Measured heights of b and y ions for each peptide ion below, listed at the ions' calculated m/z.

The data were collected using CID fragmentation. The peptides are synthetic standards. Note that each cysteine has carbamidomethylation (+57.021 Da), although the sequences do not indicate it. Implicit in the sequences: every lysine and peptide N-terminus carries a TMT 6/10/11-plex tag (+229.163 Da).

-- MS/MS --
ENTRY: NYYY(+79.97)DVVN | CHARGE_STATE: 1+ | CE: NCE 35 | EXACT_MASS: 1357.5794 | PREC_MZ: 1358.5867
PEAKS
> 507.2765 (rel. int. 40) "b2"
> 670.3398 (rel. int. 80) "b3"
> 913.3694 (rel. int. 120) "b4"
> 1028.3964 (rel. int. 760) "b5"
> 1127.4648 (rel. int. 590) "b6"
> 1226.5332 (rel. int. 1000) "b7"

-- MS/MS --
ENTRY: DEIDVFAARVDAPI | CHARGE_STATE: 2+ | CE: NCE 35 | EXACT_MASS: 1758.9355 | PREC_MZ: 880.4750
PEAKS
> 345.1971 (rel. int. 50) "b1"
> 474.2397 (rel. int. 60) "b2"
> 587.3238 (rel. int. 30) "b3"
> 623.8351 (rel. int. 50) "b9^2"
> 643.8588 (rel. int. 20) "y12^2"
> 670.3882 (rel. int. 20) "y6"
> 673.3693 (rel. int. 20) "b10^2"
> 702.3508 (rel. int. 250) "b4"
> 708.3801 (rel. int. 10) "y13^2"
> 730.8828 (rel. int. 1000) "b11^2"
> 741.4254 (rel. int. 30) "y7"
> 766.4013 (rel. int. 240) "b12^2"
> 801.4192 (rel. int. 80) "b5"
> 812.4625 (rel. int. 30) "y8"
> 814.9277 (rel. int. 190) "b13^2"
> 948.4876 (rel. int. 50) "b6"
> 959.5309 (rel. int. 60) "y9"
> 1019.5247 (rel. int. 30) "b7"
> 1058.5994 (rel. int. 190) "y10"
> 1090.5618 (rel. int. 20) "b8"
> 1173.6262 (rel. int. 30) "y11"
> 1286.7103 (rel. int. 40) "y12"
> 1415.7529 (rel. int. 30) "y13"
> 1460.7583 (rel. int. 10) "b11"
> 1531.7954 (rel. int. 20) "b12"

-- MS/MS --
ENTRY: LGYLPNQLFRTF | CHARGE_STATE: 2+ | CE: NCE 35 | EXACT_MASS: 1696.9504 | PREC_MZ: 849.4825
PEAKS
> 343.2543 (rel. int. 190) "b1"
> 400.2757 (rel. int. 200) "b2"
> 406.2267 (rel. int. 30) "y6^2"
> 423.2350 (rel. int. 40) "y3"
> 563.3391 (rel. int. 670) "b3"
> 570.3035 (rel. int. 80) "y4"
> 649.8482 (rel. int. 40) "y10^2"
> 676.4232 (rel. int. 850) "b4"
> 683.3875 (rel. int. 80) "y5"
> 716.4191 (rel. int. 310) "b10^2"
> 766.9430 (rel. int. 280) "b11^2"
> 773.4759 (rel. int. 20) "b5"
> 811.4461 (rel. int. 40) "y6"
> 887.5188 (rel. int. 80) "b6"
> 925.4890 (rel. int. 40) "y7"
> 1015.5774 (rel. int. 180) "b7"
> 1022.5418 (rel. int. 1000) "y8"
> 1128.6615 (rel. int. 160) "b8"
> 1135.6259 (rel. int. 300) "y9"
> 1275.7299 (rel. int. 100) "b9"
> 1298.6892 (rel. int. 110) "y10"
> 1355.7107 (rel. int. 520) "y11"

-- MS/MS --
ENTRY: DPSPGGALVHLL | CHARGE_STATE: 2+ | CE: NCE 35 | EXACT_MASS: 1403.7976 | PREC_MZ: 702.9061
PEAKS
> 345.1971 (rel. int. 220) "b1"
> 382.2449 (rel. int. 90) "y3"
> 481.3133 (rel. int. 20) "y4"
> 529.2819 (rel. int. 30) "b3"
> 580.8167 (rel. int. 1000) "b10^2"
> 594.3973 (rel. int. 10) "y5"
> 637.3588 (rel. int. 640) "b11^2"
> 811.4147 (rel. int. 80) "b7"
> 876.5302 (rel. int. 20) "y9"
> 924.4988 (rel. int. 130) "b8"
> 1023.5672 (rel. int. 440) "b9"
> 1060.6150 (rel. int. 90) "y11"

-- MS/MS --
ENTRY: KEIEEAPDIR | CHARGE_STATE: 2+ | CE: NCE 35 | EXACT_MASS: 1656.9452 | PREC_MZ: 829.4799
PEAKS
> 288.2030 (rel. int. 520) "y2"
> 500.2827 (rel. int. 10) "y4"
> 544.3236 (rel. int. 20) "b5^2"
> 571.3198 (rel. int. 210) "y5"
> 579.8422 (rel. int. 40) "b6^2"
> 587.4281 (rel. int. 60) "b1"
> 685.8820 (rel. int. 170) "b8^2"
> 700.3624 (rel. int. 80) "y6"
> 716.4707 (rel. int. 110) "b2"
> 742.4241 (rel. int. 90) "b9^2"
> 942.4891 (rel. int. 50) "y8"
> 958.5974 (rel. int. 150) "b4"
> 1071.5317 (rel. int. 40) "y9"
> 1087.6399 (rel. int. 300) "b5"
> 1158.6770 (rel. int. 150) "b6"
> 1370.7567 (rel. int. 1000) "b8"
> 1483.8408 (rel. int. 60) "b9"

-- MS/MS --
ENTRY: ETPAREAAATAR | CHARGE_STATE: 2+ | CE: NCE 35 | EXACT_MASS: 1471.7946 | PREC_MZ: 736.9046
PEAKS
> 246.1561 (rel. int. 20) "y2"
> 347.2037 (rel. int. 10) "y3"
> 359.2128 (rel. int. 170) "b1"
> 418.2408 (rel. int. 20) "y4"
> 457.2507 (rel. int. 20) "b6^2"
> 458.7516 (rel. int. 10) "y9^2"
> 460.2605 (rel. int. 120) "b2"
> 489.2780 (rel. int. 30) "y5"
> 492.7692 (rel. int. 20) "b7^2"
> 507.2780 (rel. int. 100) "y10^2"
> 528.2878 (rel. int. 30) "b8^2"
> 557.8018 (rel. int. 1000) "y11^2"
> 560.3151 (rel. int. 260) "y6"
> 563.8063 (rel. int. 50) "b9^2"
> 614.3302 (rel. int. 120) "b10^2"
> 628.3503 (rel. int. 60) "b4"
> 649.8488 (rel. int. 260) "b11^2"
> 689.3577 (rel. int. 160) "y7"
> 784.4515 (rel. int. 60) "b5"
> 845.4588 (rel. int. 10) "y8"
> 913.4941 (rel. int. 150) "b6"
> 984.5312 (rel. int. 30) "b7"
> 1013.5486 (rel. int. 50) "y10"
> 1055.5682 (rel. int. 40) "b8"
> 1114.5963 (rel. int. 70) "y11"
> 1126.6053 (rel. int. 40) "b9"
> 1227.6531 (rel. int. 60) "b10"
> 1298.6902 (rel. int. 260) "b11"

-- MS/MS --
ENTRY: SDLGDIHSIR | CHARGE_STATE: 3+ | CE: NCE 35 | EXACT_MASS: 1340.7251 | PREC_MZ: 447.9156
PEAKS
> 175.1190 (rel. int. 40) "y1"
> 256.6506 (rel. int. 520) "y4^2"
> 288.2030 (rel. int. 40) "y2"
> 313.1927 (rel. int. 1000) "y5^2"
> 370.7061 (rel. int. 60) "y6^2"
> 375.2350 (rel. int. 620) "y3"
> 399.2169 (rel. int. 80) "y7^2"
> 432.2292 (rel. int. 360) "b2"
> 455.7589 (rel. int. 220) "y8^2"
> 484.2560 (rel. int. 150) "b7^2"
> 512.2939 (rel. int. 480) "y4"
> 513.2723 (rel. int. 130) "y9^2"
> 527.7720 (rel. int. 50) "b8^2"
> 545.3132 (rel. int. 60) "b3"
> 584.3140 (rel. int. 20) "b9^2"
> 602.3347 (rel. int. 60) "b4"
> 625.3780 (rel. int. 50) "y5"
> 717.3616 (rel. int. 980) "b5"
> 740.4050 (rel. int. 20) "y6"
> 797.4265 (rel. int. 20) "y7"
> 830.4457 (rel. int. 230) "b6"

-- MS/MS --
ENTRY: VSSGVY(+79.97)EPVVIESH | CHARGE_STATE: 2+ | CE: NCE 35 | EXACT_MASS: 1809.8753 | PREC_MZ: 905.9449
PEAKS
> 329.2386 (rel. int. 90) "b1"
> 372.1514 (rel. int. 190) "y3"
> 390.7162 (rel. int. 10) "y7^2"
> 416.2707 (rel. int. 90) "b2"
> 485.2354 (rel. int. 400) "y4"
> 503.3027 (rel. int. 90) "b3"
> 560.3242 (rel. int. 70) "b4"
> 584.3038 (rel. int. 420) "y5"
> 654.7972 (rel. int. 20) "y11^2"
> 659.3926 (rel. int. 240) "b5"
> 683.3723 (rel. int. 20) "y6"
> 741.8292 (rel. int. 30) "y13^2"
> 780.4250 (rel. int. 360) "y7"
> 1031.4648 (rel. int. 1000) "b7"
> 1128.5176 (rel. int. 40) "b8"
> 1152.4973 (rel. int. 80) "y9"
> 1227.5859 (rel. int. 980) "b9"
> 1251.5657 (rel. int. 30) "y10"
> 1308.5872 (rel. int. 160) "y11"
> 1326.6544 (rel. int. 770) "b10"
> 1395.6191 (rel. int. 80) "y12"
> 1439.7385 (rel. int. 540) "b11"
> 1482.6512 (rel. int. 110) "y13"
> 1568.7810 (rel. int. 470) "b12"
> 1655.8131 (rel. int. 100) "b13"

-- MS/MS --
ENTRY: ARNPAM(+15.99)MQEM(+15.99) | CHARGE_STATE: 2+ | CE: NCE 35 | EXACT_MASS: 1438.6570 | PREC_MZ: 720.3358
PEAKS
> 443.7419 (rel. int. 45) "b6^2"
> 457.3084 (rel. int. 45) "b2"
> 554.1949 (rel. int. 91) "y4"
> 571.3514 (rel. int. 136) "b3"
> 573.2915 (rel. int. 227) "b8^2"
> 637.8128 (rel. int. 1000) "b9^2"
> 701.2303 (rel. int. 45) "y5"
> 739.4412 (rel. int. 91) "b5"
> 869.3202 (rel. int. 136) "y7"
> 886.4766 (rel. int. 91) "b6"
> 1017.5172 (rel. int. 45) "b7"
> 1145.5757 (rel. int. 91) "b8"
> 1274.6183 (rel. int. 45) "b9"

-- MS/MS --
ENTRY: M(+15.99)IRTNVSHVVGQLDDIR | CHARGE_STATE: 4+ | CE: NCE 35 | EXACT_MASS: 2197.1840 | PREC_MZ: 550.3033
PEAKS
> 175.1190 (rel. int. 20) "y1"
> 288.2030 (rel. int. 250) "y2"
> 380.2034 (rel. int. 10) "y6^2"
> 395.5518 (rel. int. 120) "b8^3"
> 403.2299 (rel. int. 30) "y3"
> 428.5746 (rel. int. 200) "b9^3"
> 431.2443 (rel. int. 10) "b5^2"
> 458.2484 (rel. int. 30) "y8^2"
> 461.5974 (rel. int. 150) "b10^3"
> 480.7785 (rel. int. 70) "b6^2"
> 484.5916 (rel. int. 20) "y13^3"
> 490.2897 (rel. int. 30) "b2"
> 507.7826 (rel. int. 40) "y9^2"
> 518.2569 (rel. int. 80) "y4"
> 523.2907 (rel. int. 200) "b12^3"
> 524.2946 (rel. int. 100) "b7^2"
> 560.9854 (rel. int. 90) "b13^3"
> 570.3078 (rel. int. 10) "y15^3"
> 576.3120 (rel. int. 10) "y10^2"
> 592.8240 (rel. int. 390) "b8^2"
> 599.3277 (rel. int. 60) "b14^3"
> 608.0025 (rel. int. 20) "y16^3"
> 631.3409 (rel. int. 100) "y5"
> 637.6700 (rel. int. 1000) "b15^3"
> 642.3582 (rel. int. 150) "b9^2"
> 646.3908 (rel. int. 20) "b3"
> 669.3622 (rel. int. 10) "y12^2"
> 675.3647 (rel. int. 30) "b16^3"
> 691.8924 (rel. int. 80) "b10^2"
> 720.4031 (rel. int. 50) "b11^2"
> 747.4385 (rel. int. 40) "b4"
> 759.3995 (rel. int. 30) "y6"
> 784.4324 (rel. int. 20) "b12^2"
> 816.4210 (rel. int. 180) "y7"
> 915.4894 (rel. int. 60) "y8"

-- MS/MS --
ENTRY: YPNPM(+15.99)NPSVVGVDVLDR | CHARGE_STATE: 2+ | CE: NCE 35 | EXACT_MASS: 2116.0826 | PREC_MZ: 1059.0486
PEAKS
> 393.2336 (rel. int. 712) "b1"
> 403.2299 (rel. int. 46) "y3"
> 486.2797 (rel. int. 69) "y9^2"
> 490.2863 (rel. int. 92) "b2"
> 502.2984 (rel. int. 678) "y4"
> 529.7957 (rel. int. 92) "y10^2"
> 578.3220 (rel. int. 23) "y11^2"
> 604.3292 (rel. int. 437) "b3"
> 617.3253 (rel. int. 92) "y5"
> 701.3820 (rel. int. 34) "b4"
> 708.8612 (rel. int. 11) "y13^2"
> 716.3937 (rel. int. 57) "y6"
> 757.3876 (rel. int. 609) "y14^2"
> 773.4152 (rel. int. 667) "y7"
> 814.4091 (rel. int. 23) "y15^2"
> 848.4174 (rel. int. 218) "b5"
> 862.9354 (rel. int. 678) "y16^2"
> 872.4836 (rel. int. 471) "y8"
> 962.4603 (rel. int. 425) "b6"
> 971.5520 (rel. int. 218) "y9"
> 1146.5452 (rel. int. 23) "b8"
> 1155.6368 (rel. int. 1000) "y11"
> 1245.6135 (rel. int. 161) "b9"
> 1269.6797 (rel. int. 276) "y12"
> 1344.6819 (rel. int. 276) "b10"
> 1401.7034 (rel. int. 46) "b11"
> 1416.7151 (rel. int. 23) "y13"
> 1500.7719 (rel. int. 103) "b12"
> 1513.7679 (rel. int. 333) "y14"
> 1615.7987 (rel. int. 184) "b13"
> 1714.8672 (rel. int. 34) "b14"
> 1724.8636 (rel. int. 805) "y16"
> 1827.9513 (rel. int. 23) "b15"
> 1942.9781 (rel. int. 264) "b16"

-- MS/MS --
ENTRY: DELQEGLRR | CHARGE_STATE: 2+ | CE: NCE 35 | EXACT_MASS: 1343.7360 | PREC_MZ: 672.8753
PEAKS
> 345.1971 (rel. int. 413) "b1"
> 436.2591 (rel. int. 62) "y7^2"
> 474.2397 (rel. int. 175) "b2"
> 501.3256 (rel. int. 1000) "y4"
> 585.8195 (rel. int. 288) "b8^2"
> 587.3238 (rel. int. 88) "b3"
> 630.3682 (rel. int. 62) "y5"
> 715.3824 (rel. int. 125) "b4"
> 758.4268 (rel. int. 25) "y6"
> 844.4250 (rel. int. 438) "b5"
> 871.5108 (rel. int. 100) "y7"
> 901.4465 (rel. int. 38) "b6"
> 1000.5534 (rel. int. 288) "y8"
> 1014.5305 (rel. int. 75) "b7"
> 1170.6316 (rel. int. 737) "b8"